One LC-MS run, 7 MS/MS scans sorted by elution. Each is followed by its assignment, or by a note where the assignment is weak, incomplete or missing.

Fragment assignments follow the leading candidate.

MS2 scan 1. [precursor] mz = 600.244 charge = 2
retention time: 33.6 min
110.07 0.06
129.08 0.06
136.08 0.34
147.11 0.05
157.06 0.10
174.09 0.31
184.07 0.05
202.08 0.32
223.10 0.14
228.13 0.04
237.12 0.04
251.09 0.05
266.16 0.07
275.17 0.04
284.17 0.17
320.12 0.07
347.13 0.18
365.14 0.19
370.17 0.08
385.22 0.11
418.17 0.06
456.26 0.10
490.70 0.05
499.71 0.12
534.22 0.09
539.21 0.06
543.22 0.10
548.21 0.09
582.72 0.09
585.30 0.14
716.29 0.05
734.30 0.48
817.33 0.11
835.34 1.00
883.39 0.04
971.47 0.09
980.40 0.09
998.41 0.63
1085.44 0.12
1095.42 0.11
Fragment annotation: 147.11 is y1; 284.17 is y2; 385.22 is y3; 456.26 is y4; 585.30 is y5; 734.30 is y6; 835.34 is y7; 418.17 is y7^2; 998.41 is y8; 499.71 is y8^2; 1085.44 is y9; 543.22 is y9^2; 202.08 is b2; 365.14 is b3; 716.29 is y6-H2O; 817.33 is y7-H2O; 980.40 is y8-H2O; 490.70 is y8-H2O^2; 534.22 is y9-H2O^2; 184.07 is b2-H2O; 347.13 is b3-H2O; 174.09 is a2; 110.07 is Imm-H; 136.08 is Imm-Y
Candidate: NSYTC(+45.99)EATHK
Confidence: 99%
Close rivals: none

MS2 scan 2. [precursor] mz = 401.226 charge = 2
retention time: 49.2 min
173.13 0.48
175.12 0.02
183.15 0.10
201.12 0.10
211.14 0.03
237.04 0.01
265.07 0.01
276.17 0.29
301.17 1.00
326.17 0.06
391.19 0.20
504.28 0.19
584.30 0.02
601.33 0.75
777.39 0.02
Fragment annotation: 175.12 is y1; 276.17 is y2; 391.19 is y3; 504.28 is y4; 601.33 is y5; 301.17 is y5^2; 201.12 is b2; 584.30 is y5-NH3; 173.13 is a2; 183.15 is internal LP-CO; 211.14 is internal LP; 326.17 is internal PID
Candidate: SLPIDTR
Confidence: 98%
Close rivals: none

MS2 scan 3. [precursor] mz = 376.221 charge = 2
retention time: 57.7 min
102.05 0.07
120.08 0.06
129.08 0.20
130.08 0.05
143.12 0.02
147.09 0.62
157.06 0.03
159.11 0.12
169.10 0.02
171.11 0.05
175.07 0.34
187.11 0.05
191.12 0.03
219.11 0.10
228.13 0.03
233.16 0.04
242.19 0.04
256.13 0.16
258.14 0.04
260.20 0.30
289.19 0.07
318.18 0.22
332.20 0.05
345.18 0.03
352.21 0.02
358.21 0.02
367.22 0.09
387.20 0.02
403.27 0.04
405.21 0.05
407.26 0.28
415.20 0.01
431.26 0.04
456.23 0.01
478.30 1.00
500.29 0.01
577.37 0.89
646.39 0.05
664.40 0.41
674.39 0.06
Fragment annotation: 260.20 is y2; 407.26 is y3; 478.30 is y4; 577.37 is y5; 289.19 is y5^2; 664.40 is y6; 175.07 is b2; 345.18 is b4; 130.08 is y1-NH3; 242.19 is y2-H2O; 646.39 is y6-H2O; 157.06 is b2-H2O; 256.13 is b3-H2O; 367.22 is parent-H2O^2; 143.12 is internal VA-CO; 159.11 is internal SV-CO; 169.10 is internal SV-H2O; 171.11 is internal VA; 187.11 is internal SV; 191.12 is internal AF-CO; 219.11 is internal AF; 258.14 is internal SVA; 318.18 is internal VAF; 332.20 is internal AFI; 405.21 is internal SVAF; 431.26 is internal VAFI; 120.08 is Imm-F
Candidate: SSVAFIK
Confidence: 99%
Close rivals: none

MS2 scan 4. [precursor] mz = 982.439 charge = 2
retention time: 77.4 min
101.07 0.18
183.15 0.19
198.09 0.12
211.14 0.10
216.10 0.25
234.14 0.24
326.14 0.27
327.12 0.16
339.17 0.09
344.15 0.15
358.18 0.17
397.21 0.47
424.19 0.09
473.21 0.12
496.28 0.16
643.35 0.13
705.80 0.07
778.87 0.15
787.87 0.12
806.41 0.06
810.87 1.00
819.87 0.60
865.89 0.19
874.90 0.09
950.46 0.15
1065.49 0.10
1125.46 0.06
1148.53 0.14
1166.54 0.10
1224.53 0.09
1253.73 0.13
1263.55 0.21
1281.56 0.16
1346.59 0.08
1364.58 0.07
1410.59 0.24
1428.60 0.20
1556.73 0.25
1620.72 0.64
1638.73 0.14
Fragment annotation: -
Candidate: none found

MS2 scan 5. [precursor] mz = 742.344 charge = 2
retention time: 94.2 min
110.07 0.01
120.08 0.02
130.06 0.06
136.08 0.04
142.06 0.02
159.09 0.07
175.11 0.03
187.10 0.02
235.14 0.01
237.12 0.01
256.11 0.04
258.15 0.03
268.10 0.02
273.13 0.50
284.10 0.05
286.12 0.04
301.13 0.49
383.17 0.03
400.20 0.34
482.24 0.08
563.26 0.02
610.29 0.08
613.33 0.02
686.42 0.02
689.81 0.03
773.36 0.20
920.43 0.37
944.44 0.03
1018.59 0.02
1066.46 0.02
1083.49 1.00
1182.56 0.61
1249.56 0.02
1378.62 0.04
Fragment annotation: 482.24 is y4; 610.29 is y5; 773.36 is y6; 920.43 is y7; 1083.49 is y8; 1182.56 is y9; 301.13 is b2; 400.20 is b3; 563.26 is b4; 1066.46 is y8-NH3; 383.17 is b3-NH3; 273.13 is a2; 120.08 is Imm-F; 136.08 is Imm-Y; 159.09 is Imm-W
Candidate: NWVYFYQGYSR picked at isotope +1
Confidence: 99%
Close rivals: none

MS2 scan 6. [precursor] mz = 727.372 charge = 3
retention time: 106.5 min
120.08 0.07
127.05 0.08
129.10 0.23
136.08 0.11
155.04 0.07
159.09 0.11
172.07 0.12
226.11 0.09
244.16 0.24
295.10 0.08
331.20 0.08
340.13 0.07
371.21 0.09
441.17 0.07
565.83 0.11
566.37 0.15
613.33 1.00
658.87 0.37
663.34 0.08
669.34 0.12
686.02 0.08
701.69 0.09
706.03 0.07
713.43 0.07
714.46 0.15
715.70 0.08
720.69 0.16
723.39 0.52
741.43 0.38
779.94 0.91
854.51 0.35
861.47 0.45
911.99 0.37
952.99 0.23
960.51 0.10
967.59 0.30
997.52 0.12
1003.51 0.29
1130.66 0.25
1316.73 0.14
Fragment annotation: 331.20 is y3; 613.33 is y6; 741.43 is y7; 997.52 is y9; 371.21 is internal LAW; 136.08 is Imm-Y; 159.09 is Imm-W
Candidate: N(+0.98)QKNYLAWYQQKPGQSPK picked at isotope +1
Confidence: 15%
Close rivals: NQKN(+0.98)YLAWYQQKPGQSPK picked at isotope +1 15%; NQ(+0.98)KNYLAWYQQKPGQSPK picked at isotope +1 5%; NQKNYLAWYQQKPGQSPK picked at isotope +2 5%; other 60%
Deamidation and a 13C precursor both add about 1 Da.

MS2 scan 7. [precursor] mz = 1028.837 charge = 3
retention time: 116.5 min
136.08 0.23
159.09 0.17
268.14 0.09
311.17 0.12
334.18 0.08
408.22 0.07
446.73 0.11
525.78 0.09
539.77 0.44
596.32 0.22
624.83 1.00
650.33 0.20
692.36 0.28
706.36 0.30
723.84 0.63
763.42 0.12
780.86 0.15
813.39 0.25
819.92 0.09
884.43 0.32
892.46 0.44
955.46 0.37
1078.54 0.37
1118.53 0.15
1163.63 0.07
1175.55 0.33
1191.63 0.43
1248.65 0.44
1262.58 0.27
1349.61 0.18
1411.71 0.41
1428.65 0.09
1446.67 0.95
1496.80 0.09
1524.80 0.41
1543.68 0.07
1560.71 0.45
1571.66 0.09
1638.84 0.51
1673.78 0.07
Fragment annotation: 763.42 is b7; 892.46 is b8; 446.73 is b8^2; 1078.54 is b9; 539.77 is b9^2; 1191.63 is b10; 596.32 is b10^2; 1248.65 is b11; 624.83 is b11^2; 1163.63 is a10; 136.08 is Imm-Y; 159.09 is Imm-W
Candidate: (+26.02)-QRPGQGLEWIGRIAPGSGSTYYNEM(+15.99)FK
Confidence: 25%
Close rivals: (+26.02)-QRPGQGLEWIGRIAP(+15.99)GSGSTYYNEMFK 15%; other 60%
Too few site-determining ions to place the modification firmly.

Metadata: Digestion protease: trypsin. The spectra were recorded on LTQ Orbitrap Elite.